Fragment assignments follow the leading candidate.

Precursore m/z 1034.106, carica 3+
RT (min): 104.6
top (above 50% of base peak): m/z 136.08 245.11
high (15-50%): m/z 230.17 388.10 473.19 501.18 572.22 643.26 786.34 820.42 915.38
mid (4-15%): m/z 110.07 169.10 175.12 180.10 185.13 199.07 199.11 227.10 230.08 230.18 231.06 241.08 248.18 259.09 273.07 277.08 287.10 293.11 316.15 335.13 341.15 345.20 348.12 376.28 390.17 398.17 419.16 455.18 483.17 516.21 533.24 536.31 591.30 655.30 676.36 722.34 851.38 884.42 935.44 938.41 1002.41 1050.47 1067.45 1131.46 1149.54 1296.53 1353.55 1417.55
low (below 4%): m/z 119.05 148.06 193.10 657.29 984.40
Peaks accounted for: y1 +E at 148.06; y2 +P at 245.11; y3 +A at 316.15; b1 +[TMT6plex]-D at 345.20; b3 +M[Oxidation]Y at 655.30; b4 +M at 786.34; b5 +E at 915.38; b6 +S at 1002.41; b7 +E at 1131.46; b11 at 1417.55; y2-H2O at 227.10; b3-CH4SO at 591.30; b4-CH4SO at 722.34; b5-CH4SO at 851.38; b6-CH4SO at 938.41; b6-H2O at 984.40; b7-CH4SO at 1067.45; b10-CH4SO at 1296.53; b11-CH4SO at 1353.55; internal GGD at 230.08; internal GGDG at 287.10; internal NGY at 335.13; internal PEN at 341.15; internal MES at 348.12; internal LM[Oxidation]E at 390.17; internal PENG at 398.17; internal M[Oxidation]EAA at 419.16; imm Y at 136.08; tag ion at 230.17
Likeliest peptide: [TMT6plex]-DM[Oxidation]YMESEGGDGYLAPENGYLM[Oxidation]EAAPE (very likely, 90%)
Intensity explained: 53%
Cleavages seen: 10 of 25
From protein: U1 small nuclear ribonucleoprotein 70 kDa (SNRNP70, P08621)
Protein positions: 412-437

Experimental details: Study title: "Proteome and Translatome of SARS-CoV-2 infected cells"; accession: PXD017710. Taxonomy: Homo sapiens. Sample details: run type: fraction series; material: cells; fraction: 1. The proteins were cleaved with trypsin. MS instrument: Q Exactive HF | fragmentation: HCD.